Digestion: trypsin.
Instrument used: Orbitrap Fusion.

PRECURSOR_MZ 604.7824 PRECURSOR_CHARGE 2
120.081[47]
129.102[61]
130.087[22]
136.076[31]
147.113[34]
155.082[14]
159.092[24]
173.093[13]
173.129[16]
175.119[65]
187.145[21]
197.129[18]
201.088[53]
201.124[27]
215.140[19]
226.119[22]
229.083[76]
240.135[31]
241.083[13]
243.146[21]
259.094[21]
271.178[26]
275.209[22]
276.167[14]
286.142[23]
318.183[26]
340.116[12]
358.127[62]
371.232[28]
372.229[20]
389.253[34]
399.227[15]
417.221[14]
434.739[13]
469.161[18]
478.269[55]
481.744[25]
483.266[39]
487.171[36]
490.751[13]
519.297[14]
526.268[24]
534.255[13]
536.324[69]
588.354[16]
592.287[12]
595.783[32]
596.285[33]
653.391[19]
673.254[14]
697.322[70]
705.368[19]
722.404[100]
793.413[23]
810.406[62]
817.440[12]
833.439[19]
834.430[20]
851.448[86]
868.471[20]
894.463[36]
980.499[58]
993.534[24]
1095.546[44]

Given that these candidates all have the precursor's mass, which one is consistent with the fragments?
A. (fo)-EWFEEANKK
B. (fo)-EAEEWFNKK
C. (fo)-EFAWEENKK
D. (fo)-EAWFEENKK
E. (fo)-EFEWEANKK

Candidate B.

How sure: very likely
Peak identities: {"Imm-F": 120.081, "y1-H2O": 129.102, "y1-NH3": 130.087, "y1": 147.113, "Imm-W": 159.092, "a2": 201.088, "b2": 229.083, "internal EE-H2O": 241.083, "internal NK": 243.146, "internal EE": 259.094, "y2": 275.209, "b3-H2O": 340.116, "b3": 358.127, "y3-NH3": 372.229, "y3": 389.253, "y6-H2O(2+)": 417.221, "b4-H2O": 469.161, "y7-H2O(2+)": 481.744, "b4": 487.171, "y7(2+)": 490.751, "y4-NH3": 519.297, "y8(2+)": 526.268, "y4": 536.324, "prec-H2O(2+)": 595.783, "prec-H2O(2+) M+1": 596.285, "b5": 673.254, "y5": 722.404, "y6-H2O": 833.439, "y6": 851.448, "y7": 980.499}